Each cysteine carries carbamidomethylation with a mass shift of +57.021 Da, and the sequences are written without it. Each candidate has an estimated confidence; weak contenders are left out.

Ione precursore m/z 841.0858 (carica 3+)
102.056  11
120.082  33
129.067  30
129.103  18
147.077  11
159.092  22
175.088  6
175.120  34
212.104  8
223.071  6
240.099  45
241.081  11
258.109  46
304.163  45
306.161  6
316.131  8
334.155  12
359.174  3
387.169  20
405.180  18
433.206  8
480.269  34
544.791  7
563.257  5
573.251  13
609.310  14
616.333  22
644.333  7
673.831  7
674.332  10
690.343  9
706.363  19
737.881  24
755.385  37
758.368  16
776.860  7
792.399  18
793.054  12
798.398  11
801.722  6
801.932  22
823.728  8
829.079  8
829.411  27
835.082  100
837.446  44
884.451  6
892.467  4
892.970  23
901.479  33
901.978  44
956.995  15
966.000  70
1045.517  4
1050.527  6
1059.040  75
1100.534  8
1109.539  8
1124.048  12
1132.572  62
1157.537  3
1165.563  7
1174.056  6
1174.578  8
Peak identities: 835.08 precursor-H2O 3+ | 1059.04 y16 2+ | 966.00 y15 2+ | 1132.57 y17 2+ | 258.11 b2 | 240.10 b2-H2O | 304.16 y2 | 901.98 y14 2+ isotope | 837.45 y13 2+ | 755.39 y17 3+ | 175.12 y1 | 480.27 y7 2+ | 120.08 Imm-F | 901.48 y14 2+ | 737.88 y11 2+ | 892.97 y14-NH3 2+ | 159.09 Imm-W | 801.93 y12 2+ | 387.17 b3-H2O | 706.36 y16 3+ | 405.18 b3 | 957.00 y15-H2O 2+ | 609.31 y9 2+ | 573.25 b4-H2O | 334.16 int(FW) | 102.06 a1 | 241.08 b2-NH3 | 674.33 y10 2+ isotope | 690.34 y5 | 1100.53 b17-H2O 2+ | 1109.54 b17 2+ | 316.13 int(WE) | 433.21 y3 | 1165.56 b18-NH3 2+ | 673.83 y10 2+ | 544.79 y8 2+ | 1050.53 y16-NH3 2+ | 306.16 int(FW-CO) | 892.47 y14-H2O 2+
What it could be:
1) EQFWEQAKKEEELRKEEER	99%
From protein: Drebrin (DBN1, Q16643); Position in protein: 178-196; Observed mass: 2520.236 Da; Stretches of unproven order: E1-Q2, L13-R14, K15-E16

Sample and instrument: Sample from Homo sapiens. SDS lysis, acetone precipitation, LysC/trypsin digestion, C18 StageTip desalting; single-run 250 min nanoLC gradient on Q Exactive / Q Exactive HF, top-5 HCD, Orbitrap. Sample details: material: cell line; strain: IOSE397. Digestion was done with trypsin. Frag. method: HCD.